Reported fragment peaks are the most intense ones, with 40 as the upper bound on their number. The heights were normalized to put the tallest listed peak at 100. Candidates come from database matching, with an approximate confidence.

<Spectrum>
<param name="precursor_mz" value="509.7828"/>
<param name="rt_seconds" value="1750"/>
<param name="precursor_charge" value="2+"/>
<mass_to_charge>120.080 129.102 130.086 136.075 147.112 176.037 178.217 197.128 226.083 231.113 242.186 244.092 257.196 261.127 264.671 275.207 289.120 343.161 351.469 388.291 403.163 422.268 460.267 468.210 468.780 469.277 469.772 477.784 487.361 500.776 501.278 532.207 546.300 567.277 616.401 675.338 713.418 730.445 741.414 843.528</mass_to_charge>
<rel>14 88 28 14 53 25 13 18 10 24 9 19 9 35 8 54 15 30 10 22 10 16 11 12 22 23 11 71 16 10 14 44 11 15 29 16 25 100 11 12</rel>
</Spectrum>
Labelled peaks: y1+ at 147.112, y2+ at 275.207, y3+ at 388.291, y4+ at 487.361, y5+ at 616.401, y6+ at 730.445, y7+ at 843.528, y7++ at 422.268, b1+ at 176.037, b2+ at 289.120, b3+ at 403.163, b4+ at 532.207, y1-H2O+ at 129.102, y1-NH3+ at 130.086, y2-H2O+ at 257.196, y6-NH3+ at 713.418, b4-CH4SO+ at 468.210, b5-CH4SO+ at 567.277, a2+ at 261.127, prec-CH4SO++ at 477.784, prec-H2O++ at 500.776, internal-NE-H2O at 226.083, internal-IK at 242.186, internal-NE at 244.092, internal-NEV at 343.161
Assignment: (+27.99)-M(+15.99)INEVIKK [90%]
Chemical formula: C44H79N11O14S | Explained intensity: 78% | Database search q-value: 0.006 | Protein match: DUF4199 domain-containing protein (Fjoh_0110, A5FNR3) | Species: Flavobacterium johnsoniae | Residues whose order the peaks leave open: none

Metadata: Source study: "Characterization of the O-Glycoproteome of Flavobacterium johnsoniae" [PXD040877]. Sample source (organism): Flavobacterium johnsoniae UW101. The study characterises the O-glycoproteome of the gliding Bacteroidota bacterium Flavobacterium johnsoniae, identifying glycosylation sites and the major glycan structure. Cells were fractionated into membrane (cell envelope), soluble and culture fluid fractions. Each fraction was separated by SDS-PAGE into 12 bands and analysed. The sample: strain: UW101; extract: SDS-PAGE gel bands, trypsin digest. Proteolytic enzyme: trypsin. Tandem mass spectra were obtained on Orbitrap Fusion Lumos.